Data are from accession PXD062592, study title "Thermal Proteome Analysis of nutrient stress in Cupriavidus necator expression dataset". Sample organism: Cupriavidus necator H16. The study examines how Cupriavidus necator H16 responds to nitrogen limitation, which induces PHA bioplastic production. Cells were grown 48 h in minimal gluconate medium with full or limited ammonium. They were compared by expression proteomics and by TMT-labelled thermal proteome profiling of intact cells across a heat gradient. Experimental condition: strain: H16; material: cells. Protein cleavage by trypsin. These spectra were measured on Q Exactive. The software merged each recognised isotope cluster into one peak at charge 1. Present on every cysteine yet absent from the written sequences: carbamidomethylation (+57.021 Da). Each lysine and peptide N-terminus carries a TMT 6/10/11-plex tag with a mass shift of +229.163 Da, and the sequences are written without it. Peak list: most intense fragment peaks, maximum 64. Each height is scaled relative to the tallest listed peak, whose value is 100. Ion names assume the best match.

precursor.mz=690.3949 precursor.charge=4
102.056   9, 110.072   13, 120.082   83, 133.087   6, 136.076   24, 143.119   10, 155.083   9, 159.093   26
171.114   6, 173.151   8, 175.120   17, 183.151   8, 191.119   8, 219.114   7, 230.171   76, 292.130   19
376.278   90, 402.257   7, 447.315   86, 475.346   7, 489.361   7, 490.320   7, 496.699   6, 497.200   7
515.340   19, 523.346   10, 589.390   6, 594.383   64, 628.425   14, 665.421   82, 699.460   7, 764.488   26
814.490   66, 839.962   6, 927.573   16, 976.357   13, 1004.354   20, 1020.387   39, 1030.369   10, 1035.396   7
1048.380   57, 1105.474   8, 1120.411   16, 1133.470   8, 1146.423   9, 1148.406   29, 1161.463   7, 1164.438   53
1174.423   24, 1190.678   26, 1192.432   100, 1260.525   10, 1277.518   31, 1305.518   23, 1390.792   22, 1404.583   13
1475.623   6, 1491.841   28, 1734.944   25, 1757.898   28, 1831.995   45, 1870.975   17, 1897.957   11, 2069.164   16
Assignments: y1+ = 376.278; y2+ = 523.346; y8+ = 1190.678; y10+ = 1390.792; y11+ = 1491.841; y13+ = 1734.944; y14+ = 1831.995; b2+ = 402.257; b3+ = 515.340; b4+ = 628.425; b5+ = 699.460; b6+ = 814.490; b7+ = 927.573; imm F = 120.082; imm W = 159.093; tag ion = 230.171
Peptide call: ATLLADLPGWTTVPDRDAIFK
Assignment confidence: fairly confident, 95%
Elemental formula: C122[13C]8H206N28[15N]2O35 | Theoretical neutral mass: 2757.5471 Da | Error: +1.2 ppm | Bonds covered: 12 of 20 | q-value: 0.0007 | Residues whose order the peaks leave open: A1-T2, G9-W10, T12-V13, P14-I19